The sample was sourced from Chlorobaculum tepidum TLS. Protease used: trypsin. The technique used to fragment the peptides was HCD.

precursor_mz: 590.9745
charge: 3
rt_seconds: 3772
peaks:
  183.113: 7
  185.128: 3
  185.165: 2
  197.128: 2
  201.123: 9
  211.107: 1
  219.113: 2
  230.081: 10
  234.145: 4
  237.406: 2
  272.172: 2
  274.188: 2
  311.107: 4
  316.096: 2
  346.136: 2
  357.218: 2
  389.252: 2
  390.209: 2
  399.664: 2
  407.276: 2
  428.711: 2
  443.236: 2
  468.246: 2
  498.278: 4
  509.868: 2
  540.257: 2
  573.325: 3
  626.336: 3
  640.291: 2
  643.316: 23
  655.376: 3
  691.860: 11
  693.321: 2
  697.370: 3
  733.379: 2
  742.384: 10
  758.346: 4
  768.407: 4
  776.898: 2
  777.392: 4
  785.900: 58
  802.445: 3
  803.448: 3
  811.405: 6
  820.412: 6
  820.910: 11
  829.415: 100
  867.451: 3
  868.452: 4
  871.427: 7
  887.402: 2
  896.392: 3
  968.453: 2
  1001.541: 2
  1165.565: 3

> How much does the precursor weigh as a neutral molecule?
With 1.00728 as the proton mass, (m/z − 1.00728) × 3 = 1769.902 Da.

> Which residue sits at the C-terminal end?
Arginine, symbol R.

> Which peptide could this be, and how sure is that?
ISSTSIREEAAQSHVR
Confidence in the match: near certain

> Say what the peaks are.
[(183.113, "b2-H2O"), (201.123, "b2"), (274.188, "y2"), (498.278, "y4"), (626.336, "y5"), (691.860, "y12++"), (697.370, "y6"), (733.379, "y13-H2O++"), (742.384, "y13++"), (768.407, "y7"), (776.898, "y14-H2O++"), (777.392, "y14-NH3++"), (785.900, "y14++"), (820.412, "y15-H2O++"), (820.910, "y15-NH3++"), (829.415, "y15++"), (1165.565, "y10-NH3")]

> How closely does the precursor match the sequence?
m/z calculated: 590.9746. Resulting error: -0.2 ppm.

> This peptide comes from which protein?
Magnesium-transporting ATPase, P-type 1 (mgt, Q8KEQ5), residues 9 to 24.

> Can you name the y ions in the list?
y2, y4, y5, y6, y7, y12, y13, y14 and y15.

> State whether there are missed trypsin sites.
The sequence shows 1: after R7.